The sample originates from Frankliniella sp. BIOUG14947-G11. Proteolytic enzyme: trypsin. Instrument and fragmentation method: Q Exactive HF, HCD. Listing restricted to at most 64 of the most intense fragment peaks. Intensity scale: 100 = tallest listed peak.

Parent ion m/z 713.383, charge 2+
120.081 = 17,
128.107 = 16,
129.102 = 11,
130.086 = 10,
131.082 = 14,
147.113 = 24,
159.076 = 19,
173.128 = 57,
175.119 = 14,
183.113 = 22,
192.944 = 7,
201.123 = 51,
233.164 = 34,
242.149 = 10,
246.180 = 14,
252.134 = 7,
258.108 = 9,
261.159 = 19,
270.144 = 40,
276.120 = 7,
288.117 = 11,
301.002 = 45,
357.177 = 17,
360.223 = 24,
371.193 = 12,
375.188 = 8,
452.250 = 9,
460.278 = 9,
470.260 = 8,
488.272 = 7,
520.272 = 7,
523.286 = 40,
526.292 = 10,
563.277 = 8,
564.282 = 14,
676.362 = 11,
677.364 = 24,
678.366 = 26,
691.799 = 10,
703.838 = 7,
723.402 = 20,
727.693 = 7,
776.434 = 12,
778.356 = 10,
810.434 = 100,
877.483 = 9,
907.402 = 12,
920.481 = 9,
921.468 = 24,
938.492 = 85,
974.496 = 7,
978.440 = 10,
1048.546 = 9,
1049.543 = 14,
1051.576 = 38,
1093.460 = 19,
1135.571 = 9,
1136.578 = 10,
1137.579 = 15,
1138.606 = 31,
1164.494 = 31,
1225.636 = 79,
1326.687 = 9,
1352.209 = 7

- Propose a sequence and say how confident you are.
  {"VTSSLQSK(lac)YNVK": "90%"}

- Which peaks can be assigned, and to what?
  [(147.113, "y1"), (246.180, "y2"), (360.223, "y3"), (523.286, "y4"), (723.402, "y5"), (810.434, "y6"), (938.492, "y7"), (1051.576, "y8"), (526.292, "y8 2+"), (1138.606, "y9"), (1225.636, "y10"), (1326.687, "y11"), (201.123, "b2"), (375.188, "b4"), (488.272, "b5"), (129.102, "y1-H2O"), (130.086, "y1-NH3"), (920.481, "y7-H2O"), (921.468, "y7-NH3"), (183.113, "b2-H2O"), (270.144, "b3-H2O"), (357.177, "b4-H2O"), (470.260, "b5-H2O"), (173.128, "a2"), (460.278, "a5"), (242.149, "internal-LQ"), (258.108, "internal-TSS-H2O"), (276.120, "internal-TSS")]

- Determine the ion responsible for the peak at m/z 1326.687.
  Ion y11 is the peak at m/z 1326.687: the last 11 residues (TSSLQSKYNVK), charge 1+.

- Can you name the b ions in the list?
  b2, b4 and b5.

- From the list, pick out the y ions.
  y1, y2, y3, y4, y5, y6, y7, y8, y9, y10 and y11.

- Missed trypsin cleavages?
  No site was missed.